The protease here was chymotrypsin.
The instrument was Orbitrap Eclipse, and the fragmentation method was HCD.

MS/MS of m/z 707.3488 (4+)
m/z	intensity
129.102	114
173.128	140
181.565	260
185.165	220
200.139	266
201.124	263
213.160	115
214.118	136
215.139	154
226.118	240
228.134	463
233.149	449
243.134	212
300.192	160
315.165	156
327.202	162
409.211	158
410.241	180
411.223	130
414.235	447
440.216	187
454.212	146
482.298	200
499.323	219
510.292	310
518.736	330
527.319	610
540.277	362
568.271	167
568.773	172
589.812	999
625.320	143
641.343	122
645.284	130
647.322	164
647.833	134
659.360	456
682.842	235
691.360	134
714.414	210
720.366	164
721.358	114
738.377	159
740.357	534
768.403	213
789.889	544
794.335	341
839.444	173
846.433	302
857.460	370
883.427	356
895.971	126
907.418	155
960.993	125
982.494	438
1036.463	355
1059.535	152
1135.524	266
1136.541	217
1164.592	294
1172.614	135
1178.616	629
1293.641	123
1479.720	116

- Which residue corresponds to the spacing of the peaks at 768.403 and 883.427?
  Peak-to-peak difference 115.024; matches aspartate (D), residue mass 115.027.

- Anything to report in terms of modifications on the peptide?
  Yes, record oxidation on M6.

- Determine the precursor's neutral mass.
  (m/z − 1.00728) × 4 = 2825.366 Da.

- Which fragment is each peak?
  768.403: y6; 883.427: y7 +D; 982.494: y8 +V; 1178.616: y10 +PV; 589.812: y10 2+; 1293.641: y11 +D; 647.322: y11 2+; 682.842: y12 2+ +A; 1479.720: y13 +D; 740.357: y13 2+; 789.889: y14 2+ +V; 846.433: y15 2+ +L; 895.971: y16 2+ +V; 794.335: b7; 907.418: b8 +I; 454.212: b8 2+; 1036.463: b9 +E; 518.736: b9 2+; 1135.524: b10 +V; 568.271: b10 2+; 185.165: internal VL-CO; 213.160: internal VL; 215.139: internal EI-CO; 243.134: internal EI; 411.223: internal DPVV; 568.773: b10 2+ isotope

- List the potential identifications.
  TSNKSM(ox)EIEVLVDADPVVDSSQKRY
Certainty: 99%

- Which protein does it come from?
  Cytosolic acyl coenzyme A thioester hydrolase (ACOT7, O00154), residues 299 to 323.

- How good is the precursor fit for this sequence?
  The m/z calculates to 707.3511, so the error is -3.3 ppm.

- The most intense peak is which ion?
  The signal at m/z 589.812 corresponds to y10 2+, namely the last 10 residues (PVVDSSQKRY), charge 2+.